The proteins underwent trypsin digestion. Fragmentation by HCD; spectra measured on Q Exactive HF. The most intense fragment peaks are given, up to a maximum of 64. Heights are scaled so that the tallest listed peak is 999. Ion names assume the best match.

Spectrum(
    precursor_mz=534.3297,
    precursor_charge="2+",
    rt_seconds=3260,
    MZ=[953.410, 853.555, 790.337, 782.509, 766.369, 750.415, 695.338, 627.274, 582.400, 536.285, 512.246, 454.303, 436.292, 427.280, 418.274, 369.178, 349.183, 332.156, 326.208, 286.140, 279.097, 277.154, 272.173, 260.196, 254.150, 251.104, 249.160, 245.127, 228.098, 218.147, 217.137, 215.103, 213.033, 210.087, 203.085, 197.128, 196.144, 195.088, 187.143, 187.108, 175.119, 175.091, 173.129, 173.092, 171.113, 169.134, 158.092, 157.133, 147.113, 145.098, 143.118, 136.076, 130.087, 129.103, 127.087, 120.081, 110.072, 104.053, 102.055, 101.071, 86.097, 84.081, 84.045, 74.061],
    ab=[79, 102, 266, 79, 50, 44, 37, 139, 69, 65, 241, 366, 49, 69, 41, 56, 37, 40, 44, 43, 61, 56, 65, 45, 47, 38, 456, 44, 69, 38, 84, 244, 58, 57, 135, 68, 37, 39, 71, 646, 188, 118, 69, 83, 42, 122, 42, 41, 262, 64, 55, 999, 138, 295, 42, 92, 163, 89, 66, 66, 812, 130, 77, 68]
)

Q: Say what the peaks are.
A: 147.11 y1, 260.20 y2, 454.30 y4, 582.40 y5, 782.51 y7, 853.56 y8, 427.28 y8(2+), 215.10 b2, 286.14 b3, 129.10 y1-H2O, 130.09 y1-NH3, 436.29 y4-H2O, 418.27 y8-H2O(2+), 369.18 b4-H2O, 187.11 a2, 74.06 Imm-T, 84.08 Imm-K-NH3, 86.10 Imm-L/I

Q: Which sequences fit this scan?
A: DVATVKPPLK 0.99
Looks chimeric with: LYYDYSSR (2+), giving 175.12 y1, 277.15 b2, 349.18 y3, 512.25 y4, 627.27 y5, 790.34 y6